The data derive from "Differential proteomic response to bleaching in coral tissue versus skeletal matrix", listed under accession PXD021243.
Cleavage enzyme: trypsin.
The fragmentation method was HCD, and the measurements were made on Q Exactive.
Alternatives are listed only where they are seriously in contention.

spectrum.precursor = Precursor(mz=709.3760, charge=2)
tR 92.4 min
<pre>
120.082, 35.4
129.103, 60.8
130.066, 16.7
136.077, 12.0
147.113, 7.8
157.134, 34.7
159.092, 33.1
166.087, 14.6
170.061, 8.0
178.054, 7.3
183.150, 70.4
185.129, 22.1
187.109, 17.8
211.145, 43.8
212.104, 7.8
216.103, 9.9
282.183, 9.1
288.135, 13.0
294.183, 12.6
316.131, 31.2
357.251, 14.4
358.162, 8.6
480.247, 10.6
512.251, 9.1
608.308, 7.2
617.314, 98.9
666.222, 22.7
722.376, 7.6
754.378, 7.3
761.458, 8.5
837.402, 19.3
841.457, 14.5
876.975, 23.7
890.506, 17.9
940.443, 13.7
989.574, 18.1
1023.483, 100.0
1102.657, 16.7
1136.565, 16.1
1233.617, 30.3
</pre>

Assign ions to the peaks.
- imm F, 120.082
- a2, 157.134
- imm W, 159.092
- y1, 166.087
- int(PI-CO), 183.150
- b2, 185.129
- int(PI), 211.145
- b3, 282.183
- y2, 294.183
- int(DEL), 358.162
- y4, 480.247
- int(PIWD), 512.251
- y10-H2O^2, 608.308
- y10^2, 617.314
- y6, 722.376
- int(PIWDEL), 754.378
- y7, 837.402
- y8, 1023.483
- y9, 1136.565
- y10, 1233.617

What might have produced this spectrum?
1. LAPIWDELGEKF (99%)

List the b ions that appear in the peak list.
b2 and b3.